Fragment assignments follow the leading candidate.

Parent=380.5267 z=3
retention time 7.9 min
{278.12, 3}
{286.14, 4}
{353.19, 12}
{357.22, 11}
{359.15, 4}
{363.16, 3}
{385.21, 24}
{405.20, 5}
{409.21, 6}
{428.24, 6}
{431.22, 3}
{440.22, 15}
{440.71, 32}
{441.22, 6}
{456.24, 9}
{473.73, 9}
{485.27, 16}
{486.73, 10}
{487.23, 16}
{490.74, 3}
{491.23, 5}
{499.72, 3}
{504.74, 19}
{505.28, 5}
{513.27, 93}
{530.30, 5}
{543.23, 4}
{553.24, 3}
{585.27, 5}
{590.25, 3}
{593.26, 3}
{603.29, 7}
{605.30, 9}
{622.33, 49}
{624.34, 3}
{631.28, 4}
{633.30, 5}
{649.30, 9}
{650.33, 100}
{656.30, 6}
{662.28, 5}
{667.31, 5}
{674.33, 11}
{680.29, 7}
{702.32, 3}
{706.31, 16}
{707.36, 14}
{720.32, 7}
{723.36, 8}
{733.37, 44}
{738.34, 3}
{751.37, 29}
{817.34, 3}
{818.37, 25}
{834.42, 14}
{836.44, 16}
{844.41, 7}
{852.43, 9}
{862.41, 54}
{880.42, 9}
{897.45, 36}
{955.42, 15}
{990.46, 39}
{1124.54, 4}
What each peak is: b2+ +RE = 286.14; b3+ +V = 385.21; b4+ +A = 456.24; b5+ +G = 513.27; b6+ +H = 650.33; b7+ +T = 751.37; b8+ +E = 880.42; b8++ = 440.71; b9++ +Q = 504.74; y6-NH3+ = 667.31; y7-NH3+ = 738.34; b6-NH3+ = 633.30; b7-H2O+ = 733.37; b8-H2O+ = 862.41; b9-H2O+ = 990.46; a3+ = 357.22; a5+ = 485.27; a6+ = 622.33; a8+ = 852.43; TEQ internal = 359.15
Rank 1: REVAGHTEQL
How sure: firm
Modifications: none
Monoisotopic mass: 1138.5731 Da
Mass error: -13.0 ppm
Explained intensity: 60%
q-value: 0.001
Protein match: Keratin, type I cytoskeletal 19 (KRT19, P08727)
Taxon: Homo sapiens
Observed mass: 1138.558 Da
Stretches of unproven order: R1-E2

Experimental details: Source organism: Homo sapiens. Conditions of this sample: material: pleural effusion cells; clinical group: epithelioid malignant pleural mesothelioma; extract: HLA class I peptides (W6/32 immunoprecipitation). No protease was used to prepare these peptides. Recorded on Bruker Daltonics timsTOF series.